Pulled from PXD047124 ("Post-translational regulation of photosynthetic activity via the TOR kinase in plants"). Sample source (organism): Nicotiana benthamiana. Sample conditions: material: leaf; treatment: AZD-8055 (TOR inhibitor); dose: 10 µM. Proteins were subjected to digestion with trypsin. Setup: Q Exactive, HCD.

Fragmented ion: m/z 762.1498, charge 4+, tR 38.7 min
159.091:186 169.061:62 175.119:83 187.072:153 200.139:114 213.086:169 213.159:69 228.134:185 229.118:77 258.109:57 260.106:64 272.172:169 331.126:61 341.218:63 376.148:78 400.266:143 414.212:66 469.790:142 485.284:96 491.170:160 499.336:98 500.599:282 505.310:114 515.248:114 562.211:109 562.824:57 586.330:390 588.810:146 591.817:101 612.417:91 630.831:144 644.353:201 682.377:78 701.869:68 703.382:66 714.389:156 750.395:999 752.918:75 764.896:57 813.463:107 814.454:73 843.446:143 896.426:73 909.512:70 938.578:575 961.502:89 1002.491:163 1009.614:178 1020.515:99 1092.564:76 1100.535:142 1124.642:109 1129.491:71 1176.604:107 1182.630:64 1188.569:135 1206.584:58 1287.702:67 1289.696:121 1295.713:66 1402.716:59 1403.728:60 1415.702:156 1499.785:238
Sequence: EGAPTAVSHGLWLNIPDYDAPTQLVKPR
Match confidence: 0.99
Elemental formula: C138H213N37O41
Intensity explained: 66%
Bonds covered: 15 of 27
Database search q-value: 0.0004
Order not shown by the fragments: E1-G2, P4-L11, L13-I15, P21-Q23
Peak identities: 175.119 is y1+ +R; 272.172 is y2+ +P; 400.266 is y3+ +K; 499.336 is y4+ +V; 612.417 is y5+ +L; 938.578 is y8+ +PTQ; 469.790 is y8++; 1009.614 is y9+ +A; 505.310 is y9++; 1124.642 is y10+ +D; 562.824 is y10++; 1287.702 is y11+ +Y; 644.353 is y11++; 1402.716 is y12+ +D; 701.869 is y12++; 1499.785 is y13+ +P; 750.395 is y13++; 500.599 is y13+++; 187.072 is b2+ +EG; 258.109 is b3+ +A; 1020.515 is b11+; 1206.584 is b12+ +W; 169.061 is b2-H2O+; 1002.491 is b11-H2O+; 1188.569 is b12-H2O+; 1415.702 is b14-H2O+; 764.896 is b15-H2O++; 200.139 is internal-LN-CO; 213.086 is internal-PD; 213.159 is internal-LV; 228.134 is internal-LN; 341.218 is internal-LNI; 376.148 is internal-PDY; 414.212 is internal-WLN; 562.211 is internal-PDYDA; 159.091 is imm. W; 1403.728 is y12+ isotope